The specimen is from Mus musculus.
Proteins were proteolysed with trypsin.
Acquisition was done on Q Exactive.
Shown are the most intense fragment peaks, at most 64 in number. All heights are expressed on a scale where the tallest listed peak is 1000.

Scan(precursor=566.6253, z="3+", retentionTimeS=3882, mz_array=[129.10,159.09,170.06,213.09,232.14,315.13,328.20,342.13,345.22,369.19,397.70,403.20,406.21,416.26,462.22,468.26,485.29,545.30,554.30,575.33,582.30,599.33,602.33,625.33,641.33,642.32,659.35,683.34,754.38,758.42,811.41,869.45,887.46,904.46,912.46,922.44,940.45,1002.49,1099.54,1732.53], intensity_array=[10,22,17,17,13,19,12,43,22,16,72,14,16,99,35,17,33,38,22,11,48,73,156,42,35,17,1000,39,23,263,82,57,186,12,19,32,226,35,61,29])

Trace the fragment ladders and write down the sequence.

Taking the precursor at m/z 566.6253 with its charge of 3+, we get a neutral mass of 1696.854 Da.

Starting from water plus a proton (19.018), the y series reads from the C-terminus:
y2 232.14: +213.12 = tentatively G + R, or N + V, order unknown
y3 345.22: +113.08 = L/I
y4 416.26: +71.04 = A
y5 545.30: +129.04 = E
y6 602.33: +57.03 = G
y7 659.35: +57.02 = G
y8 758.42: +99.07 = V
y9 887.46: +129.04 = E
y10 1002.49: +115.03 = D
y11 1099.54: +97.05 = P
From the final y ion to the full peptide (MH+): 598.32 = a gap that this step does not resolve

The b series is read from the N-terminus and starts from a proton (1.007):
b ion 485.29: +484.28 = a gap that this step does not resolve
b ion 599.33: +114.04 = N
b ion 811.41: +212.08 = tentatively D + P, order unknown
b ion 940.45: +129.04 = E

Together the steps give [gap 484.28]NPDEVGGEAL[gap 213.12], with each open stretch written as its mass. L = Leu or Ile.

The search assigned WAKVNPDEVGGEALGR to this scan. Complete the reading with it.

- WAKV: calculated 484.280, observed 484.28
- GR: calculated 213.123, observed 213.12
The whole peptide comes to 1696.853 Da, against 1696.854 measured.

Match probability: 0.99
Ions assigned:
232.14 → y2 +GR
345.22 → y3 +L
416.26 → y4 +A
545.30 → y5 +E
602.33 → y6 +G
659.35 → y7 +G
758.42 → y8 +V
887.46 → y9 +E
1002.49 → y10 +D
1099.54 → y11 +P
485.29 → b4
599.33 → b5 +N
811.41 → b7 +PD
406.21 → b7(2+)
940.45 → b8 +E
328.20 → y3-17
641.33 → y7-18
642.32 → y7-17
869.45 → y9-18
369.19 → b3-17
468.26 → b4-17
582.30 → b5-17
397.70 → b7-17(2+)
922.44 → b8-18
462.22 → b8-17(2+)
912.46 → a8
213.09 → internal PD
315.13 → internal GGEA
342.13 → internal PDE
159.09 → imm. W